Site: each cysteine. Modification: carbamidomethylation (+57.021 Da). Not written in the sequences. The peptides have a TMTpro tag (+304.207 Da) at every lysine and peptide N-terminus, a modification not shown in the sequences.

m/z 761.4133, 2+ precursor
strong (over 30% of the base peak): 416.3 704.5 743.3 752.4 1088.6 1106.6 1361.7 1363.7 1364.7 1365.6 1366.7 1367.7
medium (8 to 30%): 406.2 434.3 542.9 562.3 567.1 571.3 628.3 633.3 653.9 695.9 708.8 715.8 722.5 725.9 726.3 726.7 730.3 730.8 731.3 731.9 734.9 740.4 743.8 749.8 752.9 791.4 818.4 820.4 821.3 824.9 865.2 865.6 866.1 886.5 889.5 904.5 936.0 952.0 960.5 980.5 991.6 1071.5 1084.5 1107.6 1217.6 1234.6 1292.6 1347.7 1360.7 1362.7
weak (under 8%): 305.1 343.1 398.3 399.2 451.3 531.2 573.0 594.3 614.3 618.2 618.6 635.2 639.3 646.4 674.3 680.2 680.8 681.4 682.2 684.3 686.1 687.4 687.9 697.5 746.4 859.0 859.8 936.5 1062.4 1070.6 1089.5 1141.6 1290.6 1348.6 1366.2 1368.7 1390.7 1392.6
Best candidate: EQAASLSDQLR
Probability correct: 0.99
Calculated mass: 1520.8119 Da; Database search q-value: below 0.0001; Stretches of unproven order: none
Annotated peaks: [(1106.6, "b8"), (416.3, "y3"), (752.4, "precursor-H2O++"), (1088.6, "y10"), (704.5, "b4"), (434.3, "b1"), (1347.7, "b10"), (562.3, "b2"), (960.5, "y9"), (818.4, "y7"), (633.3, "b3"), (904.5, "b6"), (886.5, "b6-H2O"), (1071.5, "y10-NH3"), (1234.6, "b9"), (791.4, "b5"), (889.5, "y8"), (1107.6, "b8 M+1"), (991.6, "b7"), (406.2, "a1"), (1217.6, "b9-NH3"), (1348.6, "b10 M+1"), (531.2, "y4"), (398.3, "y3-H2O"), (1070.6, "y10-H2O")]

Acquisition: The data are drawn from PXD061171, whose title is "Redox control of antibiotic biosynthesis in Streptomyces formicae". The sample originates from Streptomyces formicae. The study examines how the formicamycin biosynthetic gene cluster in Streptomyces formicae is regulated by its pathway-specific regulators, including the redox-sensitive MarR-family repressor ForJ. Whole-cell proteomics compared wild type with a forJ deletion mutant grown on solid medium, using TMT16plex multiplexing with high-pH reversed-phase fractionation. Experimental condition: material: whole-cell biomass; medium: SFM agar; time: 5 days growth. Digestion protease: trypsin. The measurements used Orbitrap Eclipse as the mass spectrometer and CID for fragmentation. Fragment m/z values are accurate only to about 0.5.